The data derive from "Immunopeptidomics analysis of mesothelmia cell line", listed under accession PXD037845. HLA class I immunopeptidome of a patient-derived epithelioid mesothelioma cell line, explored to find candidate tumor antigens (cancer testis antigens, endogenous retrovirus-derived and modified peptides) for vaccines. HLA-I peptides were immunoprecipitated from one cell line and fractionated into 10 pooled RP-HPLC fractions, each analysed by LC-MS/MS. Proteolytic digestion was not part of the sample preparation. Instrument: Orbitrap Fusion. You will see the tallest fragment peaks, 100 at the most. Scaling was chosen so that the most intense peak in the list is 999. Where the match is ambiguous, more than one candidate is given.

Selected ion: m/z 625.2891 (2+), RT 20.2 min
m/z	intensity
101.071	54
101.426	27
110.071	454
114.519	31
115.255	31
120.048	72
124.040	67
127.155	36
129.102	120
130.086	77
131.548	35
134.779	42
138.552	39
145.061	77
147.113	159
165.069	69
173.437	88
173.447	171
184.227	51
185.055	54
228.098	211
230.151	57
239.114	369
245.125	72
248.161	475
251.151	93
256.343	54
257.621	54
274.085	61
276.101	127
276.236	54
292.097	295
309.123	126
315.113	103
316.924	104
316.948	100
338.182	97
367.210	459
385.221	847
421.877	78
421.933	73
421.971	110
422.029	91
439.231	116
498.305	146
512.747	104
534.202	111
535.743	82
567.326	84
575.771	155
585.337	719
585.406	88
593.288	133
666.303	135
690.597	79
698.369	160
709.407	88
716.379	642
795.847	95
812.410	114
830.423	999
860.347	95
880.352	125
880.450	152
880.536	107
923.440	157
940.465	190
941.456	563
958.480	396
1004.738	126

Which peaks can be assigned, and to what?
y(1) +K 147.113 | y(2) +T 248.161 | y(3) +H 385.221 | y(4) +I 498.305 | y(5) +S 585.337 | y(6) +M 716.379 | y(7) +N 830.423 | y(8) +Q 958.480 | b(2) +SG 145.061 | b(3) +M[Oxidation] 292.097 | b(5) +QN 534.202 | y(1)-H2O 129.102 | y(1)-NH3 130.086 | y(2)-H2O 230.151 | y(3)-H2O 367.210 | y(5)-H2O 567.326 | y(6)-H2O 698.369 | y(7)-H2O 812.410 | y(8)-H2O 940.465 | y(8)-NH3 941.456 | b(3)-CH4SO 228.098 | b(3)-H2O 274.085 | precursor-CH4SO++ 593.288 | internal-HT 239.114 | internal-IH 251.151 | internal-M[Oxidation]Q 276.101 | internal-SIH 338.182 | internal-SIHT 439.231 | Q immonium 101.071 | H immonium 110.071

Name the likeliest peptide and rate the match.
SGM[Oxidation]QNMSIHTK (prob. 0.99)

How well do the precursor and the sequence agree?
The computed m/z is 625.2868; the error is therefore +3.6 ppm.

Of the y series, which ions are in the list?
y1, y2, y3, y4, y5, y6, y7 and y8.

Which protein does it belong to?
Keratin, type II cytoskeletal 8 (KRT8, P05787), residues 404 to 414.

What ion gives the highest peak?
m/z 830.423 is y(7): the last 7 residues (NMSIHTK), charge 1+.